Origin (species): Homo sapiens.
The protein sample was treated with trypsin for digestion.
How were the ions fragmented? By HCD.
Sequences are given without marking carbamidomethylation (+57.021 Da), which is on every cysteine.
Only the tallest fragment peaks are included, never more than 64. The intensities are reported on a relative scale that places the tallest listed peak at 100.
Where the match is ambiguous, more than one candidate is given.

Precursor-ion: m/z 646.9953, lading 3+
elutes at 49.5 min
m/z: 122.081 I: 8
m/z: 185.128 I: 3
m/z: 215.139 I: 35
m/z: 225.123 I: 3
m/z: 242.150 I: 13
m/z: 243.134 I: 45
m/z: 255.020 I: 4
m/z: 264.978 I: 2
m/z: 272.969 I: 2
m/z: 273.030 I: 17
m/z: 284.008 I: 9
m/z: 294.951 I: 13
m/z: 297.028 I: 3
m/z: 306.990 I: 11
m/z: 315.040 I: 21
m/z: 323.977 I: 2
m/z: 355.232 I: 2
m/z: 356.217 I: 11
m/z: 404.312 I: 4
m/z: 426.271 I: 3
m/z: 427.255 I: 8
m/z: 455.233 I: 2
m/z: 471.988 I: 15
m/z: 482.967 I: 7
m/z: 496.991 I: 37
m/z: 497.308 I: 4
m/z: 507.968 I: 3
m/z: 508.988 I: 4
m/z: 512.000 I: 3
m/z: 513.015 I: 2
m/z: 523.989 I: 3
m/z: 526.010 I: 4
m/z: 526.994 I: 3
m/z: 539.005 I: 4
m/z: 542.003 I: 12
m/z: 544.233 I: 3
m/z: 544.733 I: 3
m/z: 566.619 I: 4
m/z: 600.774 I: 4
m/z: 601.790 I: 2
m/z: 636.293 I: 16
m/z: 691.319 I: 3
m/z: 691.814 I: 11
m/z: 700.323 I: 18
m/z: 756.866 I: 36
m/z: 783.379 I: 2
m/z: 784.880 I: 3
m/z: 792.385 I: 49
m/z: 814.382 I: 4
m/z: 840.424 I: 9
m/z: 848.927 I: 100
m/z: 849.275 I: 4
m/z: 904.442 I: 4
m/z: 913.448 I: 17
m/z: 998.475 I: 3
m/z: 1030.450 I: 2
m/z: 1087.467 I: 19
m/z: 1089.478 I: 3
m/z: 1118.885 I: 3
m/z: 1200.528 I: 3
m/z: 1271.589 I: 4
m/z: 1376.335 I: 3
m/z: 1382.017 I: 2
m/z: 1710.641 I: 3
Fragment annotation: y4 (455.23), y9 (1030.45), y10 (1087.47), y10++ (544.23), y11 (1200.53), y11++ (600.77), y12 (1271.59), y12++ (636.29), y13++ (700.32), y14++ (756.87), y15++ (792.39), y16++ (848.93), y17++ (913.45), b2 (243.13), b3 (356.22), b4 (427.26), y13-H2O++ (691.32), y13-NH3++ (691.81), y15-H2O++ (783.38), y16-NH3++ (840.42), y17-H2O++ (904.44), b2-H2O (225.12), a2 (215.14), int LA (185.13), int LQ (242.15), int LALQ (426.27), y10++ isotope (544.73)
Interpretation: LQ[+0.9840]LALQALGSEEETNHGK
Confidence in the match: very strong, 99%
Mods: deamidation on Q2 | Mass error: -2.8 ppm | Matched intensity: 64% | Protein: Liprin-beta-1 (PPFIBP1, Q86W92) | Taxon: Homo sapiens | Neutral mass: 1937.964 Da | Order not shown by the fragments: S10-T14, N15-K18